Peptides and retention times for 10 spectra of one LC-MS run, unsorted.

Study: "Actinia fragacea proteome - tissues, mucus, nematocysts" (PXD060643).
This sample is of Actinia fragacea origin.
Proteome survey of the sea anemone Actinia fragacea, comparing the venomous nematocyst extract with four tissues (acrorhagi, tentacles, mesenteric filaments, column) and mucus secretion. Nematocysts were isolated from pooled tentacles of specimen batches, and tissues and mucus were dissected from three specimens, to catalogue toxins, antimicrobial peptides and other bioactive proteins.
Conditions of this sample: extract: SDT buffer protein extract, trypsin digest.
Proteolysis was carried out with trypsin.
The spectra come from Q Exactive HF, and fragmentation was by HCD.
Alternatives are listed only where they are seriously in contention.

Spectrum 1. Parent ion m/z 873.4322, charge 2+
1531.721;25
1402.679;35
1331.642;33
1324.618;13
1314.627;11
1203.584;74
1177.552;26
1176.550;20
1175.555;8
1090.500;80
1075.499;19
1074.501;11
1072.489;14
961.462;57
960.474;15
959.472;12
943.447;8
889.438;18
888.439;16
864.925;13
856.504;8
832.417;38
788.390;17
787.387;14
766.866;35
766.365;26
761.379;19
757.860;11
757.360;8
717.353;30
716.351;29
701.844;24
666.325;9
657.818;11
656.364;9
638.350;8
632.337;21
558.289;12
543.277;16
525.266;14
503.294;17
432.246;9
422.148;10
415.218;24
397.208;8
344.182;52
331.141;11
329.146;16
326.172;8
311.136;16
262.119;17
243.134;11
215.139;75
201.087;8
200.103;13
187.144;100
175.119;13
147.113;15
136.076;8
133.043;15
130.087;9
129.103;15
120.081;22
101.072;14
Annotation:
147.11,y1
503.29,y4
632.34,y5
761.38,y6
832.42,y7
961.46,y8
1090.50,y9
1203.58,y10
1331.64,y11
666.33,y11++
1402.68,y12
701.84,y12++
1531.72,y13
766.37,y13++
215.14,b2
344.18,b3
415.22,b4
543.28,b5
656.36,b6
129.10,y1-H2O
130.09,y1-NH3
943.45,y8-H2O
1072.49,y9-H2O
1314.63,y11-NH3
657.82,y11-NH3++
757.36,y13-H2O++
326.17,b3-H2O
397.21,b4-H2O
525.27,b5-H2O
638.35,b6-H2O
187.14,a2
864.93,precursor-NH3++
200.10,AQ internal
201.09,EA internal
243.13,LE internal
311.14,EAQ-H2O internal
329.15,EAQ internal
101.07,immonium Q
757.86,y13-H2O++ isotope
766.87,y13++ isotope
Best match: TLEAQLEEAEERAEK - 0.99
RT (min): 46.2

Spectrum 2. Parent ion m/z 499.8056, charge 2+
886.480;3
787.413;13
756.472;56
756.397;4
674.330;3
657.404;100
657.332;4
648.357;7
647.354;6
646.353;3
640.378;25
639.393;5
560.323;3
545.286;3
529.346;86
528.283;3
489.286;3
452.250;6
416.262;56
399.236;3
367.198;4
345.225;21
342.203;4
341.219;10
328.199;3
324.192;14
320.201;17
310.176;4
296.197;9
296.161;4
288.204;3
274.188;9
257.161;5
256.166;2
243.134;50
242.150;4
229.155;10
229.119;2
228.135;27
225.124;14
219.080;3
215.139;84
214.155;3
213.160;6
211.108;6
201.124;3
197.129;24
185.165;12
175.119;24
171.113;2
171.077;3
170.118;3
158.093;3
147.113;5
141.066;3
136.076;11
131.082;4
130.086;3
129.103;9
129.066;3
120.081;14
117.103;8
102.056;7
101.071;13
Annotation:
175.12,y1
274.19,y2
345.23,y3
416.26,y4
529.35,y5
657.40,y6
756.47,y7
243.13,b2
342.20,b3
158.09,y1-NH3
257.16,y2-NH3
328.20,y3-NH3
399.24,y4-NH3
640.38,y6-NH3
225.12,b2-H2O
324.19,b3-H2O
452.25,b4-H2O
102.06,a1
215.14,a2
171.11,AV internal
185.17,LV-CO internal
213.16,LV internal
214.16,QL-CO internal
228.14,VQ internal
242.15,QL internal
256.17,LAA internal
341.22,LVQ internal
101.07,immonium Q
Best match: ELVQLAAVR - 0.99
RT (min): 40.6

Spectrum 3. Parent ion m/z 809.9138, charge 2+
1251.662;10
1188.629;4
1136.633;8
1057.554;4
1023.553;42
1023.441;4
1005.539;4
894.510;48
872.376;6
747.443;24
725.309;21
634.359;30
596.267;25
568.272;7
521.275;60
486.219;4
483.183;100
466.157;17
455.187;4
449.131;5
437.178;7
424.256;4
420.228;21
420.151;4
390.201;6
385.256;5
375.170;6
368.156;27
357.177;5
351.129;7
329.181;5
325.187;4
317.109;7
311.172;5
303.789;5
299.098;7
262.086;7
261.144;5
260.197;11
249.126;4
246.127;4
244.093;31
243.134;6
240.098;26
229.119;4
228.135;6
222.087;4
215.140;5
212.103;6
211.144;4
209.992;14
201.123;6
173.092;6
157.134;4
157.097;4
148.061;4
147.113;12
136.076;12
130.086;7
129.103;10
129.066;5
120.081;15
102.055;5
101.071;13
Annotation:
147.11,y1
260.20,y2
420.23,y3
521.28,y4
634.36,y5
747.44,y6
894.51,y7
1023.55,y8
1136.63,y9
1251.66,y10
240.10,b2
368.16,b3
483.18,b4
596.27,b5
725.31,b6
872.38,b7
129.10,y1-H2O
130.09,y1-NH3
1005.54,y8-H2O
222.09,b2-H2O
351.13,b3-NH3
466.16,b4-NH3
212.10,a2
455.19,a4
568.27,a5
201.12,DL-CO internal
215.14,IT internal
229.12,DL internal
243.13,LE internal
244.09,QD internal
262.09,TC[Carbamidomethyl] internal
357.18,QDL internal
375.17,ITC[Carbamidomethyl] internal
390.20,LEF internal
486.22,QDLE internal
101.07,immonium Q
102.06,immonium E
120.08,immonium F
Best match: [Gln->pyro-Glu]-QQQDLEFLITC[Carbamidomethyl]IK - 0.99
RT (min): 76.5

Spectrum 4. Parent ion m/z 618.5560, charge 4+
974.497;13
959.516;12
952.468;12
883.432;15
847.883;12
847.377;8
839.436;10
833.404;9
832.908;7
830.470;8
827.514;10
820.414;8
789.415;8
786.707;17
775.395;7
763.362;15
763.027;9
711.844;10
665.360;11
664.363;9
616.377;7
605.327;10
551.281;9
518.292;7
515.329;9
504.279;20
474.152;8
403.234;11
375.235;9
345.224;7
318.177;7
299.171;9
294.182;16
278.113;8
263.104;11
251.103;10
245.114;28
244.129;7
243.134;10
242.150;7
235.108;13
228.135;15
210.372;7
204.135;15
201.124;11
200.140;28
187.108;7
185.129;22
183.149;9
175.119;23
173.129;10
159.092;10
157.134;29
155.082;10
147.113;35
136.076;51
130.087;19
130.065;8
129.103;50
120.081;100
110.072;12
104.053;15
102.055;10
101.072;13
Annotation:
147.11,y1
204.14,y2
318.18,y3
518.29,y5
665.36,y6
711.84,y12++
832.91,y14++
883.43,y15++
763.03,y19+++
786.71,y20+++
185.13,b2
847.38,b14++
129.10,y1-H2O
130.09,y1-NH3
187.11,y2-NH3
157.13,a2
102.06,immonium E
120.08,immonium F
136.08,immonium Y
763.36,y19+++ isotope
833.40,y14++ isotope
847.88,b14++ isotope
Best match: IADYDKTIEDRDEEIFSLNGK - 0.99
RT (min): 51.7

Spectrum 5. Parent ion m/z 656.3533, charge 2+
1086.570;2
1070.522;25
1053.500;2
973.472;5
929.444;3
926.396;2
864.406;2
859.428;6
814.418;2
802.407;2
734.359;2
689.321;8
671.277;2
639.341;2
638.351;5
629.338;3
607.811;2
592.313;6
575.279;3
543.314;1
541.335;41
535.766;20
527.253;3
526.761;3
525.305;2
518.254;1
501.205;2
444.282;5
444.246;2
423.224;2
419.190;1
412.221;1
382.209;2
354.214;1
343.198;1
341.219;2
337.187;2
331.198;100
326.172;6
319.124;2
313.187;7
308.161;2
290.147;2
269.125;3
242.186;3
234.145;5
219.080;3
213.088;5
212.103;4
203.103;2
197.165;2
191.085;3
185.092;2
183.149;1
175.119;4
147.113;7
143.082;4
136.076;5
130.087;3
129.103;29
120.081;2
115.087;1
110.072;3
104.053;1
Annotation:
175.12,y1
290.15,y2
419.19,y3
518.25,y4
575.28,y5
689.32,y6
802.41,y7
859.43,y8
973.47,y9
1070.52,y10
535.77,y10++
592.31,y11++
242.19,b2
1053.50,y10-NH3
526.76,y10-H2O++
527.25,y10-NH3++
269.13,PNG internal
382.21,IPNG internal
Best match: KIPNGINGVEDR - 0.99
RT (min): 21.4

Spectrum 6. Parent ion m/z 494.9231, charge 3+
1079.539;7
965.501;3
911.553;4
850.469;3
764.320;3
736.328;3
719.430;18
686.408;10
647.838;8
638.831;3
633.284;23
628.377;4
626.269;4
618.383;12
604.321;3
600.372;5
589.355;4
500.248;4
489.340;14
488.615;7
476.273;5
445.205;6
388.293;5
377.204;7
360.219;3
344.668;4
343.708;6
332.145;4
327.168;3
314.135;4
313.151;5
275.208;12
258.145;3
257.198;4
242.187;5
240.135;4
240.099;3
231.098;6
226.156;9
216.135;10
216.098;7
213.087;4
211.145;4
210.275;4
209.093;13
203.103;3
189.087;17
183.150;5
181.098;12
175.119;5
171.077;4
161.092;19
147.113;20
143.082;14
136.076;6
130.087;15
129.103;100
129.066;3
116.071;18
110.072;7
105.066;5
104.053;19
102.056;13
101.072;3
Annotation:
147.11,y1
275.21,y2
388.29,y3
489.34,y4
618.38,y5
719.43,y6
360.22,y6++
850.47,y7
965.50,y8
1079.54,y9
604.32,y10++
647.84,y11++
189.09,b2
633.28,b6
764.32,b7
129.10,y1-H2O
130.09,y1-NH3
257.20,y2-H2O
600.37,y5-H2O
638.83,y11-H2O++
171.08,b2-H2O
500.25,b5-H2O
161.09,a2
736.33,a7
332.15,TET internal
445.21,SKND internal
102.06,immonium E
104.05,immonium M
Best match: STSKNDMTETLKK - 0.99
Another precursor seems to contribute: EPSQKPKPLVTEK [z=3] - b3 314.14, y3 377.20, y4 476.27, y5 589.36, y6 686.41, y8 911.55
RT (min): 9.1

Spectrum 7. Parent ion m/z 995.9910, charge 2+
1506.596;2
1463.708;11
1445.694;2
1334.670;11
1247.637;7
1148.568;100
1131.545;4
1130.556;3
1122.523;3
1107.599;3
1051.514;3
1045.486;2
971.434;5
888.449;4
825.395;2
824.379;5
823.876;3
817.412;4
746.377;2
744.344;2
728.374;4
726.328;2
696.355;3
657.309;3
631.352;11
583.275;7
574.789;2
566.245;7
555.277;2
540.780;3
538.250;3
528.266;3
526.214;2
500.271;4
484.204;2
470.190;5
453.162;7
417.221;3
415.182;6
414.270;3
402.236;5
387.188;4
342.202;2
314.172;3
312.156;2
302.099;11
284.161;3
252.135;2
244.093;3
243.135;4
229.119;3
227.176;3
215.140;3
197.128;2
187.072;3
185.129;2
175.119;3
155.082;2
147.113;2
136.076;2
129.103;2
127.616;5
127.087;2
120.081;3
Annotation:
175.12,y1
417.22,y3
631.35,y5
746.38,y6
817.41,y7
888.45,y8
1051.51,y9
1148.57,y10
574.79,y10++
1247.64,y11
1334.67,y12
1463.71,y13
187.07,b2
302.10,b3
415.18,b4
528.27,b5
657.31,b6
744.34,b7
728.37,y6-H2O
1130.56,y10-H2O
1131.55,y10-NH3
1445.69,y13-H2O
726.33,b7-H2O
825.40,b8-H2O
387.19,a4
500.27,a5
197.13,VP internal
215.14,TI internal
227.18,LL internal
229.12,DL internal
243.14,LE internal
284.16,SVP internal
342.20,DLL internal
136.08,immonium Y
Best match: GEDLLESVPYAADTIQNR - 0.99
RT (min): 64.3

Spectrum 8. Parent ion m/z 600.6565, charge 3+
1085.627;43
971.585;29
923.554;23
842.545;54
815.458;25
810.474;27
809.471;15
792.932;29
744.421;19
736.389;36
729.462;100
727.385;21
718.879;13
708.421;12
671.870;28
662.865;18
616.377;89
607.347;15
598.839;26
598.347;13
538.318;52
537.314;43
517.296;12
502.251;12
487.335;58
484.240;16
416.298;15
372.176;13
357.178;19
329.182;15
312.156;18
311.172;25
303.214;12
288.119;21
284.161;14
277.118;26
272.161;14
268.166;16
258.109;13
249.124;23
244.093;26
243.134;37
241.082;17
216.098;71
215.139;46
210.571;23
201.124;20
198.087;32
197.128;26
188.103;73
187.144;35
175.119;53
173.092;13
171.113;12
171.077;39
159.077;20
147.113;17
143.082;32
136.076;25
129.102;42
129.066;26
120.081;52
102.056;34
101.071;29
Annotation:
175.12,y1
303.21,y2
416.30,y3
487.34,y4
616.38,y5
729.46,y6
842.55,y7
971.59,y8
1085.63,y9
607.35,y10++
671.87,y11++
736.39,y12++
792.93,y13++
216.10,b2
329.18,b3
598.35,y10-H2O++
598.84,y10-NH3++
662.87,y11-H2O++
727.39,y12-H2O++
198.09,b2-H2O
311.17,b3-H2O
312.16,b3-NH3
188.10,a2
187.14,TL-CO internal
197.13,TL-H2O internal
215.14,TL internal
243.13,LE internal
244.09,NE internal
258.11,EQ internal
357.18,NEL internal
372.18,LEE internal
101.07,immonium Q
102.06,immonium E
Best match: NTLEEQNELLEALKR - 0.99
RT (min): 52.1

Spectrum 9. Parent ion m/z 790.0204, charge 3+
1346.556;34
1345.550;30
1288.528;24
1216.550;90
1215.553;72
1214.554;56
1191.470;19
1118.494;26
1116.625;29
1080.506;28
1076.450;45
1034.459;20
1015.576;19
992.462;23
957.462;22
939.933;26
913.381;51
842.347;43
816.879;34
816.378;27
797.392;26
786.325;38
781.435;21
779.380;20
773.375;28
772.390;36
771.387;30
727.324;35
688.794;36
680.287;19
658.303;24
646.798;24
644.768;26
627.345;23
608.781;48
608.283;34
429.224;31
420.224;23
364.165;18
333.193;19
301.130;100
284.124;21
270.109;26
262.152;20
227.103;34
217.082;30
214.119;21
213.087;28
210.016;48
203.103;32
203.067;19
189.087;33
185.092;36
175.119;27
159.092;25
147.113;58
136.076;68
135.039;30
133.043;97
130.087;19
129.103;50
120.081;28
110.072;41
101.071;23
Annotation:
147.11,y1
333.19,y2
420.22,y3
727.32,y5
364.17,y5++
842.35,y6
913.38,y7
1076.45,y8
1191.47,y9
1288.53,y10
644.77,y10++
1345.55,y11
786.33,y13++
1034.46,y18++
301.13,b2
429.22,b3
797.39,b7
1080.51,b10
646.80,b12++
129.10,y1-H2O
130.09,y1-NH3
779.38,b7-H2O
270.11,GPD internal
284.12,PEG internal
110.07,immonium H
120.08,immonium F
133.04,immonium C(cam)
136.08,immonium Y
159.09,immonium W
1346.56,y11 isotope
Best match: YHKPSPSPEGPDYADC[Carbamidomethyl]FSWK - 0.99
RT (min): 39.8

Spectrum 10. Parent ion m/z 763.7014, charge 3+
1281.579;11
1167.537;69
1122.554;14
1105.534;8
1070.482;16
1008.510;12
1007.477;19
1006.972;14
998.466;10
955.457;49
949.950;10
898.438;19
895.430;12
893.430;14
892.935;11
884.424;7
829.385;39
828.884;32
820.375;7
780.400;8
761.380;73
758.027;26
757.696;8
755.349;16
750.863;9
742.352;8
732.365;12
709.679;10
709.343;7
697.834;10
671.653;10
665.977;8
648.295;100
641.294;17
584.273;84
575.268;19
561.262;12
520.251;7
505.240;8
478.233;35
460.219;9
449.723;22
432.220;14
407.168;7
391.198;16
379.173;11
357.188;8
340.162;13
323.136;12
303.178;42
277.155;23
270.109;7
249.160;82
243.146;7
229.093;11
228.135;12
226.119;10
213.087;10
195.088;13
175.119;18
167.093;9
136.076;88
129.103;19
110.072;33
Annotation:
175.12,y1
303.18,y2
432.22,y3
561.26,y4
648.30,y5
761.38,y6
898.44,y7
449.72,y7++
955.46,y8
478.23,y8++
1070.48,y9
1167.54,y10
584.27,y10++
1281.58,y11
641.29,y11++
697.83,y12++
755.35,y13++
828.88,y14++
892.94,y15++
949.95,y16++
1006.97,y17++
671.65,y17+++
709.34,y18+++
277.16,b2
391.20,b3
505.24,b4
780.40,b6
895.43,b7
1008.51,b8
1122.55,b9
575.27,y10-H2O++
820.38,y14-NH3++
884.42,y15-NH3++
998.47,y17-NH3++
1105.53,b9-NH3
249.16,a2
757.70,precursor-H2O+++
758.03,precursor-NH3+++
167.09,GH-CO internal
195.09,GH internal
213.09,PD internal
228.14,LN internal
229.09,NN internal
243.15,NK internal
270.11,PDG internal
357.19,NNK internal
407.17,PDGH internal
520.25,PDGHL internal
110.07,immonium H
136.08,immonium Y
709.68,y18+++ isotope
829.39,y14++ isotope
893.43,y15++ isotope
1007.48,y17++ isotope
Best match: YLNNKFDLNPDGHLSEEQR - 0.99
RT (min): 37.2